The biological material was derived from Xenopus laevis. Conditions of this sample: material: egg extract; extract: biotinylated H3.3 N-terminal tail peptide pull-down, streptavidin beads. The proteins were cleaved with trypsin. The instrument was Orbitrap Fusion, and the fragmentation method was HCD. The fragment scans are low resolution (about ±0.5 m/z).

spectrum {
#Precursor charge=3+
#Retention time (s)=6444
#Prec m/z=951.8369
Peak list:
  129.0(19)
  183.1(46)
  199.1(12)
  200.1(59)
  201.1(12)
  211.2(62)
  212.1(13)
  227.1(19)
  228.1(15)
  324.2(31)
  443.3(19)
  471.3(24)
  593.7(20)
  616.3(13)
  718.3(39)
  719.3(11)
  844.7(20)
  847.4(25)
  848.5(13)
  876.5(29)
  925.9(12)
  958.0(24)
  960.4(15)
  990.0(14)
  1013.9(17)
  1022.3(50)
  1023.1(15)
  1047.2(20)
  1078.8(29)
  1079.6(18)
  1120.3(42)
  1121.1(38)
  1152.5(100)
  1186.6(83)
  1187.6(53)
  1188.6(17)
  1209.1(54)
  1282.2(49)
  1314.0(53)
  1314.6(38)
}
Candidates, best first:
1) NIPLIFLQNITGFM[+15.9949]VGRDYEAGGIAK (prob. 0.90)
Chemical formula: C130H205N33O37S
Calculated mass: 2852.4895 Da
Precursor mass error: -0.2 ppm
Intensity explained: 42%
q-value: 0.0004
Neutral mass: 2852.489 Da
Peak labels:
| m/z | ion |
|---|---|
| 1079.6 | y10 |
| 844.7 | y16++ |
| 958.0 | y18++ |
| 1022.3 | y19++ |
| 1078.8 | y20++ |
| 1152.5 | y21++ |
| 1209.1 | y22++ |
| 1314.0 | y24++ |
| 876.5 | y24+++ |
| 129.0 | y1-H2O |
| 211.2 | b2-NH3 |
| 200.1 | a2 or y2-H2O |